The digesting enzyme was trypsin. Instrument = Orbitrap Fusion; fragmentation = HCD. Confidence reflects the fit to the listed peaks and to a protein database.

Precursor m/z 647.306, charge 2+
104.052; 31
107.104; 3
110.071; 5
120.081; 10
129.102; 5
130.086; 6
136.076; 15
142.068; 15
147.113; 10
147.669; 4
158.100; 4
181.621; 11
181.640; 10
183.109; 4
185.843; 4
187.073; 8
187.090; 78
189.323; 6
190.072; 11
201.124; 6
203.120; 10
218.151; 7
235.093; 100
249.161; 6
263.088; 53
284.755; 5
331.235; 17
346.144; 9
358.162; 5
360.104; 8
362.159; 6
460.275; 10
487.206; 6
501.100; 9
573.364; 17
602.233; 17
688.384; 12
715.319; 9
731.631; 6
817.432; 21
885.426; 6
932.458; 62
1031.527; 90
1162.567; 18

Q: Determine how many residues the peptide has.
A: 11 residues.

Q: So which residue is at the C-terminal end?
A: Lysine [K].

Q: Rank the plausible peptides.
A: MMVDEDLELAK (0.99)

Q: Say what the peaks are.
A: [(104.052, "imm(M)"), (129.102, "y1-H2O"), (130.086, "y1-NH3"), (147.113, "y1"), (201.124, "y2-NH3"), (218.151, "y2"), (235.093, "a2"), (263.088, "b2"), (331.235, "y3"), (346.144, "int. MVD"), (358.162, "int. EDL"), (360.104, "int. DED"), (362.159, "b3"), (460.275, "y4"), (487.206, "int. EDLE"), (573.364, "y5"), (688.384, "y6"), (817.432, "y7"), (932.458, "y8"), (1031.527, "y9"), (1162.567, "y10")]

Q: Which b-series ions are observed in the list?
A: b2 and b3.

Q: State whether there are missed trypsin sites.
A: No missed cleavages.